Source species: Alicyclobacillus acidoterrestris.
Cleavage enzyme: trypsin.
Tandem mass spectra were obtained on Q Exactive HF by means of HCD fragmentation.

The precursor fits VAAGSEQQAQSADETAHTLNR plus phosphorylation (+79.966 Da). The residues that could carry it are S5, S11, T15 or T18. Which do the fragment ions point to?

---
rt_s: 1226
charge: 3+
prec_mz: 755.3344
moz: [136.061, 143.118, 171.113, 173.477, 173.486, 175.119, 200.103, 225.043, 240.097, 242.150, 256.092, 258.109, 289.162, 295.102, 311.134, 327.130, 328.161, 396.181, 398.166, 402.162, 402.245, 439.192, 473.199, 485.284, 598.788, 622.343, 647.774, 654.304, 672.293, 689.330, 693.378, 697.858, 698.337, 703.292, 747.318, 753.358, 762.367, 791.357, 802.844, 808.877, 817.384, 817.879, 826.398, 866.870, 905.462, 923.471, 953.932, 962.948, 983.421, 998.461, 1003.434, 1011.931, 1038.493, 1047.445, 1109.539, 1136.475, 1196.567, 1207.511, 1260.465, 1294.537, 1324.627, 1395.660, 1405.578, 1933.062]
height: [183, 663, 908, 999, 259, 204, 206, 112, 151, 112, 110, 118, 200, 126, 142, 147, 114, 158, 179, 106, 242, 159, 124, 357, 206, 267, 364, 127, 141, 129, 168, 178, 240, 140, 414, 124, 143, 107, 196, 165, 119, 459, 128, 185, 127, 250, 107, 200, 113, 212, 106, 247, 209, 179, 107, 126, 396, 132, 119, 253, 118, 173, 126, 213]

Placement on T18 fits y6 2+ at 396.181 and y6 at 791.357; placement on T15 does not. The observation of y6 2+ at 396.181, y9 at 1136.475 and y10 at 1207.511 is consistent with T18 and inconsistent with S11. Localization to T18 is in line with y11 2+ at 647.774, y13 2+ at 747.318 and y11 at 1294.537; localization to S5 is not. The peptide is VAAGSEQQAQSADETAHT[+79.9663]LNR; the site is T18.

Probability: 0.99
Ions assigned:
y1: 175.119
y2: 289.162
y3: 402.245
y6: 791.357
y6 2+: 396.181
y9: 1136.475
y10: 1207.511
y11: 1294.537
y11 2+: 647.774
y13 2+: 747.318
y17 2+: 983.421
y18 2+: 1011.931
y19 2+: 1047.445
b2: 171.113
b3: 242.150
y4-H3PO4: 485.284
y5-H3PO4: 622.343
y5-NH3: 703.292
y6-H3PO4: 693.378
y8-H3PO4: 923.471
y8-H2O: 1003.434
y9-H3PO4: 1038.493
y10-H3PO4: 1109.539
y11-H3PO4: 1196.567
y11-H3PO4 2+: 598.788
y12-H3PO4: 1324.627
y12-NH3: 1405.578
y13-H3PO4: 1395.660
y13-H3PO4 2+: 698.337
y14-H3PO4 2+: 762.367
y14-NH3 2+: 802.844
y15-H3PO4 2+: 826.398
y15-NH3 2+: 866.870
y18-H3PO4 2+: 962.948
y19-H3PO4 2+: 998.461
b8-H2O: 753.358
a2: 143.118
int(QA): 200.103
int(EQ-H2O): 240.097
int(EQ): 258.109
int(QQA): 328.161
int(GSEQ): 402.162
int(ETAH): 439.192
int(SEQQ): 473.199